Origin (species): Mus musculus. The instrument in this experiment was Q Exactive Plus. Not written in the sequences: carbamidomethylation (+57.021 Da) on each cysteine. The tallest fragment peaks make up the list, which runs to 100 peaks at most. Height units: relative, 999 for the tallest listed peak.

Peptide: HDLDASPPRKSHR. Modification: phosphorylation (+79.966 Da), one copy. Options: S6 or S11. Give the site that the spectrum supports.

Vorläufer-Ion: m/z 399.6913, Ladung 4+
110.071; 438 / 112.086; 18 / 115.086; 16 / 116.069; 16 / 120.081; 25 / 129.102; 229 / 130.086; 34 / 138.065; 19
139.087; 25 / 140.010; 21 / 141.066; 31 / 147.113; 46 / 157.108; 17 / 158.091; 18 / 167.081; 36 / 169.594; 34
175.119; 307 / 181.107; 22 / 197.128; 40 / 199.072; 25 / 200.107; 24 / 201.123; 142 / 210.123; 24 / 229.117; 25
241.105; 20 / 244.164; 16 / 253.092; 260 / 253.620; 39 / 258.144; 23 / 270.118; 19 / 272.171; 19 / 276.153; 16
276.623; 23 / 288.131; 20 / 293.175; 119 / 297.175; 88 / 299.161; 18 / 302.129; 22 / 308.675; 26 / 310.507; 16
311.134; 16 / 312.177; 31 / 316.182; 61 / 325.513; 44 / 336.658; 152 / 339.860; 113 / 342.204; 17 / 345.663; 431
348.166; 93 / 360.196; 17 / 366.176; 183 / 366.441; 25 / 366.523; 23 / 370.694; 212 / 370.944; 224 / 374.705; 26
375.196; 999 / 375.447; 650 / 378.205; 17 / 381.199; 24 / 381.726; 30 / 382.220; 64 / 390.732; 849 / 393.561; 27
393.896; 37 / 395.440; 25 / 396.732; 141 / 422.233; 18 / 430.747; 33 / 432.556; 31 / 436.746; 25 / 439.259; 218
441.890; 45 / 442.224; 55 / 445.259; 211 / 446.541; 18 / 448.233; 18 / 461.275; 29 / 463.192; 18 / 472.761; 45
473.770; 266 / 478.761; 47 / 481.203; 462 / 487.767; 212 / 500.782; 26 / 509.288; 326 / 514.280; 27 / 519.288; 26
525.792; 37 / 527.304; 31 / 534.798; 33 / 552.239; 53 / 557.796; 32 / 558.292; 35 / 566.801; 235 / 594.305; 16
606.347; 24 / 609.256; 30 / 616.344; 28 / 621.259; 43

Checked against y7^3 at 293.175, y6^2 at 390.732 and y7^2 at 439.259: S6 fits, no fit for S11. S6 bears the modification, and the peptide is HDLDAS(ph)PPRKSHR.

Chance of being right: 99%
Assigned peaks: [(375.196, "precursor-H3PO4^4"), (390.732, "y6^2"), (375.447, "precursor-H3PO4^4 M+1"), (481.203, "b4"), (110.071, "H immonium"), (509.288, "y4-H2O"), (175.119, "y1"), (473.770, "y8-H3PO4^2"), (253.092, "b2"), (566.801, "y10-H3PO4^2"), (439.259, "y7^2"), (366.176, "b3"), (201.123, "internal DL-CO"), (293.175, "y7^3"), (348.166, "b3-H2O"), (382.220, "y6-NH3^2"), (552.239, "b5"), (621.259, "b6-H3PO4"), (430.747, "y7-NH3^2"), (312.177, "y2"), (527.304, "y4"), (381.726, "y6-H2O^2"), (229.117, "internal DL"), (606.347, "internal PRKSH"), (381.199, "y3-H2O"), (200.107, "y3^2"), (276.623, "b5^2"), (241.105, "b4^2"), (112.086, "R-NH3 immonium"), (463.192, "b4-H2O"), (158.091, "y1-NH3"), (342.204, "y5^2"), (157.108, "y1-H2O"), (311.134, "b6-H3PO4^2")]